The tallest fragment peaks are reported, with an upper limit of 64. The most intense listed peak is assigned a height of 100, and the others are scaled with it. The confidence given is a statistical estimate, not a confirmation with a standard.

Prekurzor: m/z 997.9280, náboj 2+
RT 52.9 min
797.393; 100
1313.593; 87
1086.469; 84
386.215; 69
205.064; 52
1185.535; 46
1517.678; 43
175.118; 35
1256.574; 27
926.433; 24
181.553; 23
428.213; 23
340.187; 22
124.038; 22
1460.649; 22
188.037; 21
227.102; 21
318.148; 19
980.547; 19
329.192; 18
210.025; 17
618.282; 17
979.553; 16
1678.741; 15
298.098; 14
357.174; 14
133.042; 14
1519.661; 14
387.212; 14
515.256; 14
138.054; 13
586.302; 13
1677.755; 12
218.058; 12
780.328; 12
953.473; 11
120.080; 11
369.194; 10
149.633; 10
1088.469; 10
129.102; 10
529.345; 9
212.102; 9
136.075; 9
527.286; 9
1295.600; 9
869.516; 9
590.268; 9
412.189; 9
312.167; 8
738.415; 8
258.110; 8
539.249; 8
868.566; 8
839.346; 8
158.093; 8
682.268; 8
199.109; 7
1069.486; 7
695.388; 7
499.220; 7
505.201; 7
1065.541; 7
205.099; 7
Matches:
1) GM(+15.99)LC(+57.02)GFGAVC(+57.02)EPNAEGPGR	0.99
Formula: C81H127N25O28S3
Precursor error: -1.5 ppm
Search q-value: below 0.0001
Protein match: Agrin (AGRN, O00468)
Species: Homo sapiens
Measured neutral mass: 1993.841 Da
Order not shown by the fragments: G1-M2, P12-N13, P17-G18
Labelled peaks: y1 175.118, y3 329.192, y4 386.215, y5 515.256, y6 586.302, y8 797.393, y9 926.433, y10 1086.469, y11 1185.535, y12 1256.574, y13 1313.593, y14 1460.649, y15 1517.678, y16++ 839.346, b2 205.064, b3 318.148, b6 682.268, y1-NH3 158.093, y3-NH3 312.167, y4-NH3 369.194, y13-H2O 1295.600, internal-EP-CO 199.109, internal-PN 212.102, internal-C(+57.02)G 218.058, internal-EP 227.102, internal-AEG 258.110, Imm-F 120.080, Imm-C(cam) 133.042

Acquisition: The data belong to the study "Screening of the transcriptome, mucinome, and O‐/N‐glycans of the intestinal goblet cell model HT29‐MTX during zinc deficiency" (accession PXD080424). Species of origin: Homo sapiens. Proteins were cut into peptides with trypsin. MS instrument: Orbitrap Eclipse | fragmentation: HCD.